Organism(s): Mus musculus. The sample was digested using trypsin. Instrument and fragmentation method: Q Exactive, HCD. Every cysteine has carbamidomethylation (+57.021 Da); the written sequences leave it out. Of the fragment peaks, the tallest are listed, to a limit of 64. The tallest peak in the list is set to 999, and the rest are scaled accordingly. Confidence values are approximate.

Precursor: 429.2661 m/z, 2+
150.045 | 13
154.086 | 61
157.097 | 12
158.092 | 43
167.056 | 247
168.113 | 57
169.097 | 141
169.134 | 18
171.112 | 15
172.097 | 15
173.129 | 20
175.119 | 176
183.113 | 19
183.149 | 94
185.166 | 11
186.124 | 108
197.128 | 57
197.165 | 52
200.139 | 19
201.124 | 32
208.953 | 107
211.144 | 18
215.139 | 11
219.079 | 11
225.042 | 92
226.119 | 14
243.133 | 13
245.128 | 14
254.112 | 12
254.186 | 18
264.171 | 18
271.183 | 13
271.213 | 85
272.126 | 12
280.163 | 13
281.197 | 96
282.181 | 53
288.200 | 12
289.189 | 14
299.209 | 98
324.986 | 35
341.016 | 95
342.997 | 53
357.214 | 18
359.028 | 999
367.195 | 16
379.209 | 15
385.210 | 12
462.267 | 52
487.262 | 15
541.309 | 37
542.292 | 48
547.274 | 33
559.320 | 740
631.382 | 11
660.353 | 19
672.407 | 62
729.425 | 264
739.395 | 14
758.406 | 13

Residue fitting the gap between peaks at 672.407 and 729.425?
They sit 57.018 apart, and that matches glycine (G) (residue mass 57.021).

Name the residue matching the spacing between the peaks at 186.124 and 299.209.
The spacing comes out at 113.085. That corresponds to leucine or isoleucine (L/I), residue mass 113.084.

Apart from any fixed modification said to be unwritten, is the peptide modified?
No, none to report.

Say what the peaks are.
y1 +R 175.119
y2 +L 288.200
y4 +SS 462.267
y5 +P 559.320
y5²⁺ 280.163
y6 +I 672.407
y7 +G 729.425
b2 +KG 186.124
b3 +I 299.209
y1-NH3 158.092
y5-H2O 541.309
y5-NH3 542.292
b2-H2O 168.113
b2-NH3 169.097
b3-H2O 281.197
b3-NH3 282.181
a3 271.213
GI internal 171.112
SL-CO internal 173.129
SL-H2O internal 183.113
IP-CO internal 183.149
SL internal 201.124
IP internal 211.144
PSS-H2O internal 254.112
PSS internal 272.126
IPSS internal 385.210

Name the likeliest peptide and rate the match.
KGIPSSLR
Confidence in the match: firm

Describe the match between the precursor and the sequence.
The m/z should be 429.2638 in theory, so the error is +5.4 ppm.

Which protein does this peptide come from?
TBC1 domain family member 10B (Tbc1d10b, Q8BHL3), residues 345 to 352.

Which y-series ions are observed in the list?
y1, y2, y4, y5, y6 and y7.

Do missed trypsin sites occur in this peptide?
1 missed, following K1.